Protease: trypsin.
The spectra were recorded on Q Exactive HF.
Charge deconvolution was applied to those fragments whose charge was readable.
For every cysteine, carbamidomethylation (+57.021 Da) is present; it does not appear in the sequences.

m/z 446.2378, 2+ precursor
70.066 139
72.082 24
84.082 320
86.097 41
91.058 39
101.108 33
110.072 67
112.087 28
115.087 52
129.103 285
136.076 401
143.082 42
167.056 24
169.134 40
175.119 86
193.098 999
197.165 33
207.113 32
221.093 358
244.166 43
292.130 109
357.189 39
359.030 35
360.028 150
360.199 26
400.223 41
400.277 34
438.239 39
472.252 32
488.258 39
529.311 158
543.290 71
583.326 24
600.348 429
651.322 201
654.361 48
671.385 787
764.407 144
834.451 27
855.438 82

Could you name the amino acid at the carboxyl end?
K = lysine.

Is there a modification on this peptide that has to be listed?
None.

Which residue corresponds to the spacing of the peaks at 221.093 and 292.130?
The distance between the peaks is 71.037, which fits the residue mass of alanine (A), 71.037.

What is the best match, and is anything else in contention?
{"GYAAERPK": "99%"}

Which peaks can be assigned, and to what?
m/z 70.066: Imm-P
m/z 84.082: Imm-K-NH3
m/z 101.108: Imm-K
m/z 112.087: Imm-R-NH3
m/z 115.087: AA-CO internal
m/z 129.103: y1-H2O
m/z 136.076: Imm-Y
m/z 143.082: AA internal
m/z 193.098: a2
m/z 221.093: b2
m/z 244.166: y2
m/z 292.130: b3
m/z 357.189: AER internal
m/z 529.311: y4
m/z 583.326: y5-NH3
m/z 600.348: y5
m/z 654.361: y6-NH3
m/z 671.385: y6
m/z 834.451: y7